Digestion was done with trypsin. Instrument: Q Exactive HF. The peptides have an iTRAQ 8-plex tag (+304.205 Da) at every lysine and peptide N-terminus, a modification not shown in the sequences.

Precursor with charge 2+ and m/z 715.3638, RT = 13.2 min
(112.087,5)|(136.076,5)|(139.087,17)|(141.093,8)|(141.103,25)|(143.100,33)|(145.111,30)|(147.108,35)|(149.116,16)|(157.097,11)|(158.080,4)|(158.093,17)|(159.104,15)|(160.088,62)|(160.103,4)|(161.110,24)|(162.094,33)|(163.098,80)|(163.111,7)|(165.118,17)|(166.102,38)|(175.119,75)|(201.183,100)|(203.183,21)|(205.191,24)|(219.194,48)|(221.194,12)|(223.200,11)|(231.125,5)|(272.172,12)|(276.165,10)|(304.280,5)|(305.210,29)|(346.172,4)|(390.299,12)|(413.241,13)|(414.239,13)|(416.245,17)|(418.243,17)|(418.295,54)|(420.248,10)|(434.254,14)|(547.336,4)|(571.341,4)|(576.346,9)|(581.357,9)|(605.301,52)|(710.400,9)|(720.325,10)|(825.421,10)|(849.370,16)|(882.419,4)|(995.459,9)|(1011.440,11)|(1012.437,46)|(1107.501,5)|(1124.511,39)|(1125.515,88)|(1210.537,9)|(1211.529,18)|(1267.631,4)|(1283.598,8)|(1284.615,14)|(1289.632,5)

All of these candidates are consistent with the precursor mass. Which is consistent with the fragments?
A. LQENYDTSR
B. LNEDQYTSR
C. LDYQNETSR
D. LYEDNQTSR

D, peptide LYEDNQTSR. The b and y ions that match come to 3 for A, 3 for B, 3 for C and 9 for D.

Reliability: 0.99
Assigned peaks:
112.09: Imm-R-NH3
136.08: Imm-Y
158.09: y1-NH3
175.12: y1
305.21: intact tag
346.17: y3-NH3
390.30: a1
418.30: b1
581.36: b2
605.30: y5
710.40: b3
720.33: y6
825.42: b4
849.37: y7
1012.44: y8